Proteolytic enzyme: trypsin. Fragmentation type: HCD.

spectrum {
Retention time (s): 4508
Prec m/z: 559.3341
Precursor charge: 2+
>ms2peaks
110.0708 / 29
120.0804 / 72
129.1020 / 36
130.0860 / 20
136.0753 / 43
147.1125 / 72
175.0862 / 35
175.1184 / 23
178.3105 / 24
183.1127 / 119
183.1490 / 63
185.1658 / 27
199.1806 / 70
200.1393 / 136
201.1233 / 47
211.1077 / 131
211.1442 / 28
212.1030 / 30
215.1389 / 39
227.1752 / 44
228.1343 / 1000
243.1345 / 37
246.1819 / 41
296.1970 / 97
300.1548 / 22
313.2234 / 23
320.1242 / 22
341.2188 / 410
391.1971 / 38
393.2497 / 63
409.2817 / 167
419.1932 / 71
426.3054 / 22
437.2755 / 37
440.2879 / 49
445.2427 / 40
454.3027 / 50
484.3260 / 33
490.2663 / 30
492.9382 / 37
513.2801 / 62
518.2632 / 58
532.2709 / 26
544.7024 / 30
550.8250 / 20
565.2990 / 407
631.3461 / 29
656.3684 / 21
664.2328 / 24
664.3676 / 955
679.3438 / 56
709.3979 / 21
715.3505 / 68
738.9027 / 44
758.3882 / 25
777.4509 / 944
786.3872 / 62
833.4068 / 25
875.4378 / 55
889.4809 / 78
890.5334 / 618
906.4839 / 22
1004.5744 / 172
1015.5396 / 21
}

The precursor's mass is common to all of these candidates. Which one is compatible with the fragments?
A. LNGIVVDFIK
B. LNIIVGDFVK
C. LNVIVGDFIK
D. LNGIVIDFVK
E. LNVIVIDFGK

B, that is, LNIIVGDFVK. The counts of b and y ions that match are 4 for A, 11 for B, 5 for C, 6 for D and 5 for E.

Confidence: 0.99
Ions assigned:
147.1125: y1 +K
246.1819: y2 +V
393.2497: y3 +F
565.2990: y5 +GD
664.3676: y6 +V
777.4509: y7 +I
890.5334: y8 +I
1004.5744: y9 +N
228.1343: b2 +LN
341.2188: b3 +I
454.3027: b4 +I
129.1020: y1-18
130.0860: y1-17
490.2663: y4-18
211.1077: b2-17
437.2755: b4-17
200.1393: a2
313.2234: a3
426.3054: a4
550.8250: p-17^2
199.1806: internal II-28
227.1752: internal II
320.1242: internal GDF
419.1932: internal VGDF
440.2879: internal NIIV
120.0804: imm(F)